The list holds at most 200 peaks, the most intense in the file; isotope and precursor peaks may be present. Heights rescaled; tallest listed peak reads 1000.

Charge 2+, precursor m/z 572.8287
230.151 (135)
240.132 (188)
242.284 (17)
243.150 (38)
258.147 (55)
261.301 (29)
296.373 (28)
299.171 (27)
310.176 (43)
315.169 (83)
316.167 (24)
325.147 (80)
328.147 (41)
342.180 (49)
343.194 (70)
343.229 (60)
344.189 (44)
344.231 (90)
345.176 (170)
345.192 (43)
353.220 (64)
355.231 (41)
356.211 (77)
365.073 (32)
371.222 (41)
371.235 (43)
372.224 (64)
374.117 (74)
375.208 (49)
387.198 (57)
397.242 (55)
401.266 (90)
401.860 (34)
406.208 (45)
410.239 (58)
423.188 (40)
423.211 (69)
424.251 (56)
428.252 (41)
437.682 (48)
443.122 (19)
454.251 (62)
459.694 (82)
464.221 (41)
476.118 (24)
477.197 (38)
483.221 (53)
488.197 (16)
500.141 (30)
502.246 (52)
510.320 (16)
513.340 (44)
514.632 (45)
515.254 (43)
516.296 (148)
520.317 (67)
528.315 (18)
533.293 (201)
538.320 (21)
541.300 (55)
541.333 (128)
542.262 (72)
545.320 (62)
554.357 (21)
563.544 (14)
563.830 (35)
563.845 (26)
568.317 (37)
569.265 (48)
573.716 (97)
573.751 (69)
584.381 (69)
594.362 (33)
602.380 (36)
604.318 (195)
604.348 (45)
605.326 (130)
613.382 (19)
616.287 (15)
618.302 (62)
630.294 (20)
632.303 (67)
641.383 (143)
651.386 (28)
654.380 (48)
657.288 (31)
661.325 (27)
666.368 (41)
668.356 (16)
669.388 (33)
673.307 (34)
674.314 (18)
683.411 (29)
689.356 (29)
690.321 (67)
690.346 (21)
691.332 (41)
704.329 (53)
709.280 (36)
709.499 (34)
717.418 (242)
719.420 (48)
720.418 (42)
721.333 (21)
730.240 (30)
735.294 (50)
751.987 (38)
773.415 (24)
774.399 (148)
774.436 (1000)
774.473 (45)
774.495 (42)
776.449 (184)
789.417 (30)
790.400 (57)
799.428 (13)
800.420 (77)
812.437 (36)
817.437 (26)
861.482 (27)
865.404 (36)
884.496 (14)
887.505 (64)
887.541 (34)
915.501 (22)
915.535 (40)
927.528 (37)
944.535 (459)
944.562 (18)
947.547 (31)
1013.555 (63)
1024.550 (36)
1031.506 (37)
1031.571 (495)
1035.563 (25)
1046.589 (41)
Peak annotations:
y8	774.44
y11	1031.57
y10	944.54
y7	717.42
y5	533.29
y6	604.32
b3-H2O	240.13
y3-H2O	345.18
y11^2+	516.30
a3	230.15
y6 isotope	605.33
b6	541.33
SGIG internal	315.17
b4-H2O	353.22
y9	887.51
y11-H2O	1013.56
b5-H2O	410.24
b3	258.15
a6	513.34
b4	371.24
IGLA internal	355.23
b5	428.25
y10-NH3	927.53
p-H2O^2+	563.83
b7-H2O	594.36
b8	669.39
b8-H2O	651.39
GLAG internal	299.17
Call: ISGIGLAGIESK - 0.99
Modifications: none
Formula: C50H89N13O17
Protein match: Glutamate synthase [NADPH] large chain (gltB, A0A0H3CDU5)
Location: 775-786
Protein's organism: Caulobacter vibrioides
Measured neutral mass: 1143.643 Da
Residues the ladder does not order: I9-K12

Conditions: The sample comes from Caulobacter vibrioides NA1000. Protein digestion was performed with trypsin. Spectra were acquired on timsTOF Pro.